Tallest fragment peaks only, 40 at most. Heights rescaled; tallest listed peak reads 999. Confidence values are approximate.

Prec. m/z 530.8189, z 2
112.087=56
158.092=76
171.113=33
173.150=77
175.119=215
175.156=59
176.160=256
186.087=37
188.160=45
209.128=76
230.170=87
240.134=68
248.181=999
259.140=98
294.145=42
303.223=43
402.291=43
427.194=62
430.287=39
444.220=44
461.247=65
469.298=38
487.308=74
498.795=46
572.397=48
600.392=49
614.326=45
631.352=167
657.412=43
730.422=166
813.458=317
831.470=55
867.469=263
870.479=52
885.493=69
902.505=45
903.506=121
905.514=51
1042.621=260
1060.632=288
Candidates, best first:
1. [TMT6plex]-TVGLGQTR [confident]
PTMs: a TMT 6/10/11-plex tag on the N-terminus
Molecular formula: C42[13C]4H82N13[15N]O14
Monoisotopic mass: 1059.6239 Da
Protein match: Hydroxymethylglutaryl-CoA synthase, mitochondrial (Hmgcs2, P54869)
Protein's organism: Mus musculus
Observed mass: 1059.623 Da
Peak labels: {"precursor": 1060.63, "y1": 175.12, "y6": 631.35, "y7": 730.42, "y2-NH3": 259.14, "cleaved tag": 230.17, "y1-NH3": 158.09, "b3": 487.31, "y4": 461.25, "immonium R-NH3": 112.09, "b4": 600.39, "a4": 572.40, "y6-NH3": 614.33, "y4-NH3": 444.22, "a1": 303.22, "a2": 402.29, "b5": 657.41, "b2": 430.29, "b3-H2O": 469.30}

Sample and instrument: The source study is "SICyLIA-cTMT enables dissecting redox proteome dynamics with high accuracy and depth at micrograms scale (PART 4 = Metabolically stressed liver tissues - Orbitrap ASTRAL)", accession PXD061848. The origin of the sample is Mus musculus. The sample: material: liver; mixed tmt channels: wild type and ob/ob liver. Digestion protease: trypsin. Instrument | Orbitrap Astral. The peak lists were processed by MaxQuant, which moves fragments of known charge to their 1+ m/z.